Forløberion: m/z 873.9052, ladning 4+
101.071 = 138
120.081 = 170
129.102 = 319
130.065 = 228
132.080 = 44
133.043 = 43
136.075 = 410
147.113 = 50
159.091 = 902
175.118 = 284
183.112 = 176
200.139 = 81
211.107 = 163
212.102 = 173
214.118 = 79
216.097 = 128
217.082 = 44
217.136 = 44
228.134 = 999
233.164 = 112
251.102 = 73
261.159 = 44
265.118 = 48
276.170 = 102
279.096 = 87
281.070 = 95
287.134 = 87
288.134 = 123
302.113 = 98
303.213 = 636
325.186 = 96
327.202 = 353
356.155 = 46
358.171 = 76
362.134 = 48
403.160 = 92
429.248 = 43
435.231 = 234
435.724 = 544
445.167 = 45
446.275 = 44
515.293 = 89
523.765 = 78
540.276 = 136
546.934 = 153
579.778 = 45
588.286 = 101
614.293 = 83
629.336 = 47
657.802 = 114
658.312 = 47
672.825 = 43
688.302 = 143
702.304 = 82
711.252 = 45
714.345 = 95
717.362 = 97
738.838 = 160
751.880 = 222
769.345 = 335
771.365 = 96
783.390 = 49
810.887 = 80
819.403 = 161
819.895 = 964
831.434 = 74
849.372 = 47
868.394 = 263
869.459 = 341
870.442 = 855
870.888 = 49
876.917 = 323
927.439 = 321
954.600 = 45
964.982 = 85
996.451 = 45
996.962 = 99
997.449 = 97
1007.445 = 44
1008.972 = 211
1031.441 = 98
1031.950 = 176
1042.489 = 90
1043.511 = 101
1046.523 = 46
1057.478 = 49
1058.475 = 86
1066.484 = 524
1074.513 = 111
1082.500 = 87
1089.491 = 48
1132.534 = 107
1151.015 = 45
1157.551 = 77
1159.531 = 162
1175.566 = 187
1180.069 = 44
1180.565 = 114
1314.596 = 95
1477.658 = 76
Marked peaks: 175.118 (y1 +R); 303.213 (y2 +K); 515.293 (y4 +PN[Deamidated]); 629.336 (y5 +N); 870.442 (y8 +PGS); 435.724 (y8^2+); 1042.489 (y10 +GD); 614.293 (y12^2+ +GQ); 1314.596 (y13 +S); 657.802 (y13^2+); 714.345 (y14^2+ +L); 771.365 (y15^2+ +N); 819.895 (y16^2+ +P); 546.934 (y16^3+); 876.917 (y17^2+ +N); 927.439 (y18^2+ +T); 1008.972 (y19^2+ +Y); 1066.484 (y20^2+ +D); 1159.531 (y21^2+ +W); 228.134 (b2 +LN); 327.202 (b3 +V); 831.434 (b7); 1074.513 (b9 +QD); 1175.566 (b10 +T); 588.286 (b10^2+); 738.838 (b12^2+ +WD); 870.888 (b14^2+ +YT); 810.887 (y16-18^2+); 868.394 (y17-17^2+); 1151.015 (y21-17^2+); 211.107 (b2-17); 1157.551 (b10-18); 579.778 (b10-17^2+); 200.139 (a2); 1046.523 (a9); 212.102 (internal NP); 214.118 (internal NV); 216.097 (internal TN); 217.082 (internal DT); 251.102 (internal DY-28); 265.118 (internal YT); 276.170 (internal FK); 279.096 (internal DY); 288.134 (internal TW); 302.113 (internal WD); 325.186 (internal PNL); 356.155 (internal PGSN); 358.171 (internal KND); 403.160 (internal DTW); 101.071 (immonium Q); 120.081 (immonium F); 136.075 (immonium Y); 159.091 (immonium W)
Top candidate: LNVFKNDQDTWDYTNPNLSGQGDPGSNPN[Deamidated]KR
Assignment confidence: 0.98
PTMs: deamidation on N29
Formula: C149H222N44O54
Backbone bonds with an ion: 20 of 30
Protein match: Heterogeneous nuclear ribonucleoprotein L (HNRNPL, P14866)
Protein positions: 273-303
Organism: Homo sapiens
Precursor neutral mass: 3491.592 Da

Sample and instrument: The sample was obtained from Homo sapiens. Experimental condition: method: strong cation exchange fractionation; extract: strong cation exchange peptide fraction; fraction: SCX fraction 5. Proteins were cut into peptides with trypsin. Fragmentation was done with HCD.